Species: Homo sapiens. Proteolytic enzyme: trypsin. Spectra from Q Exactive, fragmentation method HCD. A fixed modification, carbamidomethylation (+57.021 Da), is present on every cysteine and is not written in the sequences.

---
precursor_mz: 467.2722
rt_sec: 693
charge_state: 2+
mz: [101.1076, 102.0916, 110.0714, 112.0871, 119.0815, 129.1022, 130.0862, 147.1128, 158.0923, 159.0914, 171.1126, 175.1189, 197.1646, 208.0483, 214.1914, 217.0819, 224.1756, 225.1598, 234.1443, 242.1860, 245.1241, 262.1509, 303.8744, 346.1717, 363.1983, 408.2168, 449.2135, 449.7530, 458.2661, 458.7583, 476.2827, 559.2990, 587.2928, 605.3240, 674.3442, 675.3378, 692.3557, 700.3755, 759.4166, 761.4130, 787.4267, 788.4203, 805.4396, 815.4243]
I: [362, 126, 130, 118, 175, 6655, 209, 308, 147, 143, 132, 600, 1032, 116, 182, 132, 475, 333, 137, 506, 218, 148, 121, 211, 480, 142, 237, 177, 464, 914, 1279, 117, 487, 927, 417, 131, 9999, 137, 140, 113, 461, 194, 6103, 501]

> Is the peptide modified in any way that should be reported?
No, none to report.

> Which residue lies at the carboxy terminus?
Arginine, i.e. R.

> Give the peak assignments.
a1: 101.11
immonium R-NH3: 112.09
y1-NH3: 158.09
y1: 175.12
a2: 214.19
int SE: 217.08
b2-H2O: 224.18
b2-NH3: 225.16
b2: 242.19
y2-NH3: 245.12
y2: 262.15
y3-NH3: 346.17
y3: 363.20
p-NH3++: 458.76
y4: 476.28
y5: 605.32
y6-H2O: 674.34
y6: 692.36
b7: 759.42
y7-H2O: 787.43
y7-NH3: 788.42
y7: 805.44

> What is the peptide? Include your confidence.
KLSELTSR
Match confidence: confident, 99%

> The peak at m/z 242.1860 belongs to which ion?
Ion: b2. m/z: 242.1860. Corresponds to the first 2 residues (KL), charge 1+.

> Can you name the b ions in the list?
b2 and b7.